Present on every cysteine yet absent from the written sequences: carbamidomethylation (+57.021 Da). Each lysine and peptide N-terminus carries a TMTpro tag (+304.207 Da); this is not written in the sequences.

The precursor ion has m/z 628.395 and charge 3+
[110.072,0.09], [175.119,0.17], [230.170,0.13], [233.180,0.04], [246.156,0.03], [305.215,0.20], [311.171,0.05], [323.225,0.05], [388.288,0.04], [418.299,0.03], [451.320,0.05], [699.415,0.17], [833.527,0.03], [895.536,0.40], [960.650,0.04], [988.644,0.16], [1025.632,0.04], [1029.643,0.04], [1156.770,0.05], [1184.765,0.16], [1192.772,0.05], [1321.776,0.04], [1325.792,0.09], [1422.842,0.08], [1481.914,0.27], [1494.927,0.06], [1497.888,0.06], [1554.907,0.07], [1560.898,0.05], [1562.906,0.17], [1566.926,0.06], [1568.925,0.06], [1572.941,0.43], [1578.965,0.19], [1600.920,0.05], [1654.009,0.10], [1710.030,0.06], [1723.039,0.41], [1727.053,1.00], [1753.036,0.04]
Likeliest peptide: PPGKPVPVNITR
Conf.: moderate
Other contenders: nothing close
Fragment ions:
[110.072,0.09] [none], [175.119,0.17] [y(1)], [230.170,0.13] [none], [233.180,0.04] [none], [246.156,0.03] [none], [305.215,0.20] [whole tag], [311.171,0.05] [internal-PVN], [323.225,0.05] [none], [388.288,0.04] [none], [418.299,0.03] [none], [451.320,0.05] [none], [699.415,0.17] [y(6)], [833.527,0.03] [none], [895.536,0.40] [y(8)], [960.650,0.04] [a(4)], [988.644,0.16] [b(4)], [1025.632,0.04] [none], [1029.643,0.04] [none], [1156.770,0.05] [a(6)], [1184.765,0.16] [b(6)], [1192.772,0.05] [none], [1321.776,0.04] [none], [1325.792,0.09] [none], [1422.842,0.08] [none], [1481.914,0.27] [y(11)], [1494.927,0.06] [b(9)], [1497.888,0.06] [none], [1554.907,0.07] [none], [1560.898,0.05] [none], [1562.906,0.17] [none], [1566.926,0.06] [none], [1568.925,0.06] [none], [1572.941,0.43] [none], [1578.965,0.19] [none], [1600.920,0.05] [none], [1654.009,0.10] [none], [1710.030,0.06] [none], [1723.039,0.41] [none], [1727.053,1.00] [none], [1753.036,0.04] [none]

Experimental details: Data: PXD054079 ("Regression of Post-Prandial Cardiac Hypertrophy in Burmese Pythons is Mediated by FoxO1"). Species of origin: Python bivittatus. Digestion was done with trypsin. The instrument was Q Exactive HF-X. Processing: isotope clusters collapsed and converted to charge 1; other peaks left as measured.